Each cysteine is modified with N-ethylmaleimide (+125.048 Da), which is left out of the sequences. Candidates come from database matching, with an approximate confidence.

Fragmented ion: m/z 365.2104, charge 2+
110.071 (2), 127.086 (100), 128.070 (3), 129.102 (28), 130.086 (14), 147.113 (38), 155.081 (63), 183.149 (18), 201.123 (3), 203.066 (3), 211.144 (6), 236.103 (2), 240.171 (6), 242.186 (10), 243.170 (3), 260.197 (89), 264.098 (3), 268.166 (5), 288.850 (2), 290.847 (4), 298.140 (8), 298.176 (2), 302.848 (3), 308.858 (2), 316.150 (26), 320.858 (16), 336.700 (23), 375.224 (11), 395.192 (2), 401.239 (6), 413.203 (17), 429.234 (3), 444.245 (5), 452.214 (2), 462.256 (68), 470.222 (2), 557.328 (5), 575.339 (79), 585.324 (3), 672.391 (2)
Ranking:
  GPISDLK, probability 0.99
Molecular formula: C32H56N8O11
Calculated monoisotopic mass: 728.4069 Da
Mass error: -0.8 ppm
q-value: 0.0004
Precursor neutral mass: 728.406 Da
Peak identities:
* 127.09 = a2
* 260.20 = y2
* 575.34 = y5
* 462.26 = y4
* 155.08 = b2
* 147.11 = y1
* 129.10 = y1-H2O
* 316.15 = internal ISD
* 336.70 = y6++
* 183.15 = internal PI-CO
* 413.20 = internal PISD
* 130.09 = y1-NH3
* 375.22 = y3
* 242.19 = y2-H2O
* 298.14 = internal ISD-H2O
* 211.14 = internal PI
* 240.17 = a3
* 444.25 = y4-H2O
* 557.33 = y5-H2O
* 268.17 = b3
* 203.07 = internal SD
* 201.12 = internal IS
* 429.23 = internal ISDL
* 243.17 = y2-NH3
* 452.21 = b5-H2O
* 672.39 = y6
* 470.22 = b5
* 298.18 = internal PIS

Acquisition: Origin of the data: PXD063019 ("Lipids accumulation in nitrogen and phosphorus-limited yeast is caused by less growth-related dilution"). Organisms in this study: Yarrowia lipolytica and Rhodotorula toruloides. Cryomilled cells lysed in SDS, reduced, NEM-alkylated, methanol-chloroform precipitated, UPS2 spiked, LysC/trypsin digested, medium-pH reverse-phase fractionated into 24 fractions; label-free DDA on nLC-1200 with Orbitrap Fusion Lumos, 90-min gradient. Conditions of this sample: strain: IFO0880; material: cells; method: label-free data-dependent acquisition, Orbitrap Fusion Lumos. Peptides were generated by digestion with trypsin. The technique used to fragment the peptides was HCD.